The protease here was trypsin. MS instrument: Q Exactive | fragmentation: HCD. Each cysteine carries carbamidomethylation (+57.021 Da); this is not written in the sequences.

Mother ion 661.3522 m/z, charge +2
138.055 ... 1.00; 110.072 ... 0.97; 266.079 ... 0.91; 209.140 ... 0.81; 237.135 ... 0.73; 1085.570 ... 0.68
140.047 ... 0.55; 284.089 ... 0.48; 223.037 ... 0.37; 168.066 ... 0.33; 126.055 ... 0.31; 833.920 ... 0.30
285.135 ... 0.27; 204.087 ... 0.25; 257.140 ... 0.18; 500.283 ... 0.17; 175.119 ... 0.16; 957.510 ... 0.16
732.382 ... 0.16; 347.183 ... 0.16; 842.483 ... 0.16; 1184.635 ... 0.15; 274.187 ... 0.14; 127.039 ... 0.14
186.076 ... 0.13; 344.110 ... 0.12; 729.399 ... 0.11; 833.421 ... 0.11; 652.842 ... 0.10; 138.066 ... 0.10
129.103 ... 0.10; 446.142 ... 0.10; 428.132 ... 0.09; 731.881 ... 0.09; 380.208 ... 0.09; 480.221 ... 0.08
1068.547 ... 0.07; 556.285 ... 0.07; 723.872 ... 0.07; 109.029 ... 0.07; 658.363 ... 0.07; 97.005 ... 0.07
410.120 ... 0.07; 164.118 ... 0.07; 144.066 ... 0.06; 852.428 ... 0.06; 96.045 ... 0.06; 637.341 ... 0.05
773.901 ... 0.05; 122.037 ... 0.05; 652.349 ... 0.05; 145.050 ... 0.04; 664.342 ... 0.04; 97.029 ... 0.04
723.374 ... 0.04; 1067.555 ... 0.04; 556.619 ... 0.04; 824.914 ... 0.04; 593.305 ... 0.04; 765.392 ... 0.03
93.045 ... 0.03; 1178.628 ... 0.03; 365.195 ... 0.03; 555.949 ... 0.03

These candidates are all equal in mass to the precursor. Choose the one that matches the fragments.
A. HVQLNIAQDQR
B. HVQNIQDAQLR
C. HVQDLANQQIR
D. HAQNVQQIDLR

HVQDLANQQIR (C). Matched b and y fragment ions: 6 for A, 6 for B, 12 for C and 2 for D.

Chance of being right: 99%
Fragment assignments: imm. H 110.072, y(1) 175.119, a(2) 209.140, b(2) 237.135, b(3)-H2O 347.183, b(3) 365.195, b(4) 480.221, b(5) 593.305, parent-H2O^2+ 652.349, parent-NH3^2+ 652.842, y(5) 658.363, b(6) 664.342, y(6) 729.399, y(7) 842.483, y(8) 957.510, y(9)-H2O 1067.555, y(9)-NH3 1068.547, y(9) 1085.570, y(10) 1184.635